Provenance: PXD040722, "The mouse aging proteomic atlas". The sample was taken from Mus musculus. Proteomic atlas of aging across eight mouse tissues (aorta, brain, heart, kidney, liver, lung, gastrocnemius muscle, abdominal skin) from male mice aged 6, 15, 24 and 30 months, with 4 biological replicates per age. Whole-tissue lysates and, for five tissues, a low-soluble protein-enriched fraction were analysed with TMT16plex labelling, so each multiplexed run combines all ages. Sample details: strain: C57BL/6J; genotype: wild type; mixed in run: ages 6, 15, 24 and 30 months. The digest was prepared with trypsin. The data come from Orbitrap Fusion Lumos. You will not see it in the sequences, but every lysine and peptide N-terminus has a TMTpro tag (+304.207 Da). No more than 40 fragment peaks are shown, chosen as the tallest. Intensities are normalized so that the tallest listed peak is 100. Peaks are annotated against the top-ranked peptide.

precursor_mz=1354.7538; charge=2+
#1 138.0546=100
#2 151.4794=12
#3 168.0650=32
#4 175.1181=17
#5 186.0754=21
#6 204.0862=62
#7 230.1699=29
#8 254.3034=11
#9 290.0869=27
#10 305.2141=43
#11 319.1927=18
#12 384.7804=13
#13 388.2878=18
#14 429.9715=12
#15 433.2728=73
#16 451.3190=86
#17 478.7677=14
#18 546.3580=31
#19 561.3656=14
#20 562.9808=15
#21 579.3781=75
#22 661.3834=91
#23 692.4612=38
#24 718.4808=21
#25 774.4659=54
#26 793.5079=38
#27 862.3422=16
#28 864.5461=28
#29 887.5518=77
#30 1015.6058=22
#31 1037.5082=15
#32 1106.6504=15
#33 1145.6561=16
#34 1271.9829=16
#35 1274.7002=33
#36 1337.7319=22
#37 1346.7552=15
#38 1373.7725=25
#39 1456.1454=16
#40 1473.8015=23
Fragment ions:
451.3190 → y1
579.3781 → y2
692.4612 → y3
793.5079 → y4
864.5461 → y5
1106.6504 → y7
433.2728 → b1
546.3580 → b2
661.3834 → b3
774.4659 → b4
887.5518 → b5
1015.6058 → b6
1473.8015 → b10
561.3656 → y2-18
305.2141 → intact tag
Candidate peptides:
1. QIDLLQEEVTENQATIQK [0.99]
Calculated monoisotopic mass: 2707.4889 Da
Explained intensity: 54%
Bond coverage: 13 of 17
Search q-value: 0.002
Source protein: Golgb1 protein (Golgb1, B2RWW2)